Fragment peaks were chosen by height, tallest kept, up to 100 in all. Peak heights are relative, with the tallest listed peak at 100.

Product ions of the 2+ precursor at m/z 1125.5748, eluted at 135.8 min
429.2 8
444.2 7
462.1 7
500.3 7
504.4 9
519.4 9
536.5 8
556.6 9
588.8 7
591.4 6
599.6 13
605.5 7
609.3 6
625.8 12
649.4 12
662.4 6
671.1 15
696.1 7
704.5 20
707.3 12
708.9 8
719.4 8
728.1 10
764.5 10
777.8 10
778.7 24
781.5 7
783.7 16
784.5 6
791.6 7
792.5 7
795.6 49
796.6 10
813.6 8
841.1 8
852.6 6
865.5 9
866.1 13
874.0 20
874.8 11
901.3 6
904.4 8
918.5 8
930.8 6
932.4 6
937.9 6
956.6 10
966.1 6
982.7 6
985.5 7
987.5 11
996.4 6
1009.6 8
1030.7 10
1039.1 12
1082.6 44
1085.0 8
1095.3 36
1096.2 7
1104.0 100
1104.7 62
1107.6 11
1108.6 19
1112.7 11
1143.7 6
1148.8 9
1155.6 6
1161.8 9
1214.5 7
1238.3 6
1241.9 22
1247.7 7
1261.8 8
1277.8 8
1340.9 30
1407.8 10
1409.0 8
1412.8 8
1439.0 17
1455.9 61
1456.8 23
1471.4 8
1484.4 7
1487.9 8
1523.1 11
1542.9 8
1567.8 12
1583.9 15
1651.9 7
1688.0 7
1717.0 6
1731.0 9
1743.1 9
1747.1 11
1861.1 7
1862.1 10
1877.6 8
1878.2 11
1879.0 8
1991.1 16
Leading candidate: (carb)-TNAVAVEDLREVDQYMLIK
Match confidence: 85%
Formula: C97H160N26O33S
Calculated monoisotopic mass: 2249.1362 Da
Precursor error: -0.5 ppm
Cleavages seen: 13 of 18
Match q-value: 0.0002
Source protein: Isoleucine--tRNA ligase (ileS, Q45477)
Organism: Bacillus subtilis
Observed mass: 2249.135 Da
Ions assigned:
mz,ion
429.2,b4
500.3,b5
504.4,y4
599.6,b6
671.1,b12++
704.5,y11++
792.5,b14++
795.6,y6
796.6,y6 13C
956.6,b9
1009.6,y8
1112.7,b10
1277.8,y10-NH3
1340.9,b12
1407.8,y11
1409.0,y11 13C
1455.9,b13
1456.8,b13 13C
1523.1,y12
1583.9,b14
1651.9,y13
1747.1,b15
1861.1,b16-NH3
1991.1,b17

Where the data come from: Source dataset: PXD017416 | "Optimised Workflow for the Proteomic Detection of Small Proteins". The sample material stems from Bacillus subtilis subsp. subtilis str. 168. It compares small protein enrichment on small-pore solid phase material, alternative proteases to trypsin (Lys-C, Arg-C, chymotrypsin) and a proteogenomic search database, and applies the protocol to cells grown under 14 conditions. Conditions of this sample: strain: 168 trp+; material: cells; extract: Lys-C digest; method: LTQ Orbitrap Elite, CID. The enzyme used for digestion was trypsin. Tandem mass spectra were obtained by CID. Low-resolution MS/MS; allow 0.5 m/z on fragment masses.